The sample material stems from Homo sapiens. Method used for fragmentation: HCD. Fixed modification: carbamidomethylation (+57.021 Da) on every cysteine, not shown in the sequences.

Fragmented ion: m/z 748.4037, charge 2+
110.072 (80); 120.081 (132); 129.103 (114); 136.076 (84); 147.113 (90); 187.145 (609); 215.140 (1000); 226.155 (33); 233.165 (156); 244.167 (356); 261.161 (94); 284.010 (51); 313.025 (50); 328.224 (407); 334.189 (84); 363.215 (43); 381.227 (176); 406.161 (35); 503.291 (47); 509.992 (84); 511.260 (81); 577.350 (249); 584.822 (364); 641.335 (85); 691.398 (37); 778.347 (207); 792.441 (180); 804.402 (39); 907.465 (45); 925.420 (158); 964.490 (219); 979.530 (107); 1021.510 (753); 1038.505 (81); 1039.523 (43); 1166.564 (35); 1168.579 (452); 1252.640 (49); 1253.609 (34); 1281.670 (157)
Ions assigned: 147.11 is y1 +K, 244.17 is y2 +P, 381.23 is y3 +H, 577.35 is y5 +PV, 691.40 is y6 +N, 792.44 is y7 +T, 907.47 is y8 +D, 964.49 is y9 +G, 1021.51 is y10 +G, 511.26 is y10^2, 1168.58 is y11 +F, 1281.67 is y12 +L, 641.34 is y12^2, 215.14 is b2 +TL, 328.22 is b3 +L, 1252.64 is b12, 129.10 is y1-H2O, 226.16 is y2-H2O, 363.22 is y3-H2O, 187.15 is a2, 233.17 is int LF-CO, 261.16 is int LF, 334.19 is int PVH, 110.07 is imm H, 120.08 is imm F
Interpretation: TLLFGGDTNPVHPK
Confidence: firm, 99%
PTMs: none
Molecular formula: C68H106N18O20
Error: +6.5 ppm
Share of listed intensity explained: 80%
Bond coverage: 11 of 13
Order not fixed by the main ion series: T1-L2, P10-V11